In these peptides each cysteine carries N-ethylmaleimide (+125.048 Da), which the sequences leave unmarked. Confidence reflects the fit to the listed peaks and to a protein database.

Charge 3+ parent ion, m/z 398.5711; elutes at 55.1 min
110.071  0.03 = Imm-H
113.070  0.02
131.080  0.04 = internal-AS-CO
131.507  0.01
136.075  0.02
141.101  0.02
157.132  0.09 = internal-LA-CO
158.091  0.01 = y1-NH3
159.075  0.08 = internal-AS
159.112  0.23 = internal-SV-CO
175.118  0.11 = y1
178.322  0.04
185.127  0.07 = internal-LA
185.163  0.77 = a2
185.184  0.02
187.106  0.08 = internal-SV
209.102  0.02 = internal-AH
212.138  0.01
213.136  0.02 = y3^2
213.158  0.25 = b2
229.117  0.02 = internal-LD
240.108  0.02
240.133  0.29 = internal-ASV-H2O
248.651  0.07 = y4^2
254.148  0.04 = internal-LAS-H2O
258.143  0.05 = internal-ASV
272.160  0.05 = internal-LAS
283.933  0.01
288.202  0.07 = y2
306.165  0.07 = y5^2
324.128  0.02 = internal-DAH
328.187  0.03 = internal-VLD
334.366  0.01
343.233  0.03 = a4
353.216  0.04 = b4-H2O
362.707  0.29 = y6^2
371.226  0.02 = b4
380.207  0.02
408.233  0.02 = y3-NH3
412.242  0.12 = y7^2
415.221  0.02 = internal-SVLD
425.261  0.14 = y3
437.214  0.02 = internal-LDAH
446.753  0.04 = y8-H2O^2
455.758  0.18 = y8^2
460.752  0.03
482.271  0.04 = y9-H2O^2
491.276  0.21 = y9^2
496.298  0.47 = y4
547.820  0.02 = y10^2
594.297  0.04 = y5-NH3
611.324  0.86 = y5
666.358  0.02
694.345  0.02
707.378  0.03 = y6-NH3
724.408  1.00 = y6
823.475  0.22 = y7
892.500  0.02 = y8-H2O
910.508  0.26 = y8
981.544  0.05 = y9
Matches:
1. VLASVLDAHLR: 99%
Modifications: none; Chemical formula: C53H92N16O15; Calculated monoisotopic mass: 1192.6928 Da; Precursor mass error: -1.1 ppm; Intensity explained: 96%; Measured neutral mass: 1192.691 Da; Order not fixed by the main ion series: none

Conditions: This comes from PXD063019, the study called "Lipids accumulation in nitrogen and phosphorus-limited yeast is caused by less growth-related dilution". The study's record names Yarrowia lipolytica and Rhodotorula toruloides. The sample: strain: IFO0880; material: cells; method: label-free data-dependent acquisition, Orbitrap Fusion Lumos. The peptides come from proteins digested with trypsin. MS2 fragmentation method: HCD.